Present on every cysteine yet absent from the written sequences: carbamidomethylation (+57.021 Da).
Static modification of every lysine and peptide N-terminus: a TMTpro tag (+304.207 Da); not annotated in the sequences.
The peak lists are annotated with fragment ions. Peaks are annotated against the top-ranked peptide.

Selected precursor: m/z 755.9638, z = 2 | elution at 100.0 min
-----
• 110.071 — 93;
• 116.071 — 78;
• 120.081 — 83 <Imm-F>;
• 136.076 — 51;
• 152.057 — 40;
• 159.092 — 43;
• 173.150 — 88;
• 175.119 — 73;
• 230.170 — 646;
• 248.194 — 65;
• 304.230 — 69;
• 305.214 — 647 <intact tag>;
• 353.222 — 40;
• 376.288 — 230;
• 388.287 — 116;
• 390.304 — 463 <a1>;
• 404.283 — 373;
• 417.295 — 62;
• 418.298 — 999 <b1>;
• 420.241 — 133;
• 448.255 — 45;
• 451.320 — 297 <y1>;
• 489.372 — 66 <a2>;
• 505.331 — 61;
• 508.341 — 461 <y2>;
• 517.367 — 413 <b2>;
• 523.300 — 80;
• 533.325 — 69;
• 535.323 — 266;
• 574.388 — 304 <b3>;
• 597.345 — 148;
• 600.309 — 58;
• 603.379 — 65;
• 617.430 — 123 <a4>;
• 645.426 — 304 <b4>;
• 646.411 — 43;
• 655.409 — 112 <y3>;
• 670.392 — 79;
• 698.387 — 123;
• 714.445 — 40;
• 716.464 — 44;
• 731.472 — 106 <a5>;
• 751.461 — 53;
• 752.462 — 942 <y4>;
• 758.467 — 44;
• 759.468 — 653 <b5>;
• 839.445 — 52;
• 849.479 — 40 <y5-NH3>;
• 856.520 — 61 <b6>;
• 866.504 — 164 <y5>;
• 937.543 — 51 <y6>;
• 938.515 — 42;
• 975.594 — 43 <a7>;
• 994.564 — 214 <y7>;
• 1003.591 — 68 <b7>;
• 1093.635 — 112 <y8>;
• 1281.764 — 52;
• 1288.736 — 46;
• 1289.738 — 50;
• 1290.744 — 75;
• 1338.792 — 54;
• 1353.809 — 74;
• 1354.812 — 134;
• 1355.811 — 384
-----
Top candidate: LVGANPFGK (99%)
Modifications: only the fixed ones
Molecular formula: C58[13C]14H117N13[15N]4O17
Calculated mass: 1509.9164 Da
Precursor error: -2.2 ppm
Backbone bonds with an ion: 8 of 8
Protein: Procollagen galactosyltransferase 2 (COLGALT2, Q8IYK4)
Organism: Homo sapiens
Measured neutral mass: 1509.913 Da
Order not fixed by the main ion series: none

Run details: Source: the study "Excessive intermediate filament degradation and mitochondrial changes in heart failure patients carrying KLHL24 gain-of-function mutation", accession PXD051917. Sample origin: Homo sapiens. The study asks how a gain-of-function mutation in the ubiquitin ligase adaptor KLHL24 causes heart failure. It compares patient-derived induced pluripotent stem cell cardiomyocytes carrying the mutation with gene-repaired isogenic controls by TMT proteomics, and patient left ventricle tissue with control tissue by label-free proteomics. The protein sample was treated with trypsin for digestion. Peptides were fragmented with HCD and the spectra were recorded on Orbitrap Exploris 480.